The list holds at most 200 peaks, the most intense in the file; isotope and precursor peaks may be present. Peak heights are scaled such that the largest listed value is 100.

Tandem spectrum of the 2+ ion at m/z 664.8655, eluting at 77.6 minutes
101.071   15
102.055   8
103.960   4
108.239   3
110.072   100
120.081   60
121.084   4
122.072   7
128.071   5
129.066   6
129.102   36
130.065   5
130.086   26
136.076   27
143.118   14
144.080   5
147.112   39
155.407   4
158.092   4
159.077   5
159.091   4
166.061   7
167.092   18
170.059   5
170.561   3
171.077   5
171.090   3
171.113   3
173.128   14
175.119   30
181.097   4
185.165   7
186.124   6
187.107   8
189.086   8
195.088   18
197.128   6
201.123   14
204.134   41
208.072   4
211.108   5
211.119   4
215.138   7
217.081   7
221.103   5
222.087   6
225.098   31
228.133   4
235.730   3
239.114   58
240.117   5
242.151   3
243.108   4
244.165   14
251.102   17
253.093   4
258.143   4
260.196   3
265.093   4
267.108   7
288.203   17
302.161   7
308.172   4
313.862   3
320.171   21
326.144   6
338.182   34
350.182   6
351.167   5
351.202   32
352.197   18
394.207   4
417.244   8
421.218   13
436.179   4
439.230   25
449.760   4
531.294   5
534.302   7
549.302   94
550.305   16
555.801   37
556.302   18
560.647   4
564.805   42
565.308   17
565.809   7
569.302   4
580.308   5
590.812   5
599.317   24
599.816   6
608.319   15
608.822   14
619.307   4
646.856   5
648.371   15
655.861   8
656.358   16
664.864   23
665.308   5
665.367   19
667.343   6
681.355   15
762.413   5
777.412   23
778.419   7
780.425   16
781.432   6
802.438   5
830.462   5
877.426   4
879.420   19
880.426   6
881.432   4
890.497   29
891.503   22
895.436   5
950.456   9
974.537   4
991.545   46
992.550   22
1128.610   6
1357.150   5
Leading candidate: ISHTIEVPTFGK
Reliability: 99%
Modifications: none; Elemental formula: C61H97N15O18; Precursor error: +2.1 ppm; Cleavages seen: 10 of 11; Source protein: Apolipoprotein B-100 (APOB, P04114); Taxon: Homo sapiens; Residues whose order the peaks leave open: P8-T9
Explained peaks: 102.055 = imm E, 110.072 = imm H, 120.081 = imm F, 121.084 = imm F 13C, 129.102 = y1-H2O, 130.086 = y1-NH3, 147.112 = y1, 173.128 = a2, 186.124 = y2-H2O, 187.107 = y2-NH3, 197.128 = int. VP, 201.123 = b2, 204.134 = y2, 211.119 = int. HT-CO, 215.138 = int. TI, 221.103 = int. HT-H2O, 225.098 = int. SH, 239.114 = int. HT, 240.117 = int. HT 13C, 320.171 = b3-H2O, 326.144 = int. SHT, 338.182 = b3, 351.202 = y3, 352.197 = int. HTI, 421.218 = b4-H2O, 439.230 = b4, 531.294 = y5-H2O, 534.302 = b5-H2O, 549.302 = y5, 550.305 = y5 13C, 555.801 = y10-H2O 2+, 556.302 = y10-H2O 2+ 13C, 564.805 = y10 2+, 565.308 = y10 2+ 13C, 565.809 = y10 2+ 13C2, 599.317 = y11-H2O 2+, 599.816 = y11-H2O 2+ 13C, 608.319 = y11 2+, 608.822 = y11 2+ 13C, 648.371 = y6, 655.861 = prec-H2O 2+, 664.864 = prec 2+, 665.367 = prec 2+ 13C, 681.355 = b6, 762.413 = b7-H2O, 777.412 = y7, 778.419 = y7 13C, 780.425 = b7, 781.432 = b7 13C, 890.497 = y8, 891.503 = y8 13C, 991.545 = y9, 992.550 = y9 13C, 1128.610 = y10

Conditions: The sample originates from Homo sapiens. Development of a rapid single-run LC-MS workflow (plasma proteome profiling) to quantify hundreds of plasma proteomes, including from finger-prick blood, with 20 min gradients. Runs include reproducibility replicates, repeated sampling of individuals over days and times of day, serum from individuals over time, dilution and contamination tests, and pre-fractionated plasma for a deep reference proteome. Sample conditions: extract: depleted plasma, basic reversed-phase peptide fraction; fraction: 4. The data were collected using HCD fragmentation.